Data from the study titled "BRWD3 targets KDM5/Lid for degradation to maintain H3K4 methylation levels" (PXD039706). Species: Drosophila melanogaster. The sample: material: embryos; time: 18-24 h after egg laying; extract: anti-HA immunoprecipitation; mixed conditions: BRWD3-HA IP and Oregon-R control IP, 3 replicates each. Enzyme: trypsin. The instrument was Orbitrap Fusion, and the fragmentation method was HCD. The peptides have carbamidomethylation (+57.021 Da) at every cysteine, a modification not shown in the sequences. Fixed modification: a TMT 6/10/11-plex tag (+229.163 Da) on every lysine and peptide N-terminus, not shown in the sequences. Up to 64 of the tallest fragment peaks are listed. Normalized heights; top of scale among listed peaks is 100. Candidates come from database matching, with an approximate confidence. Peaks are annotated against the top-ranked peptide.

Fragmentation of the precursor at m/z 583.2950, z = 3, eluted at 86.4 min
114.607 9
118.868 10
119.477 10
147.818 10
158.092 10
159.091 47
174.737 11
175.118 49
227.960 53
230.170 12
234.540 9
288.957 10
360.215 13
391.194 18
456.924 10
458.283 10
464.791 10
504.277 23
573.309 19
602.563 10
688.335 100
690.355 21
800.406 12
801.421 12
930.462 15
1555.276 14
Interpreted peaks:
158.092: y1-NH3+
159.091: imm W
175.118: y1+
230.170: whole tag
391.194: y3+
458.283: b2+
504.277: y4+
573.309: b3+
688.335: b4+
690.355: y5+
800.406: y6-H2O+
801.421: b5+
930.462: b6+
Assignment: EVDDLEQWITDR [0.99]
Modified residues: only the fixed ones | Elemental formula: C73[13C]4H119N18[15N]O27 | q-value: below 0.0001 | Observed mass: 1746.863 Da | Residues whose order the peaks leave open: E1-V2, T10-D11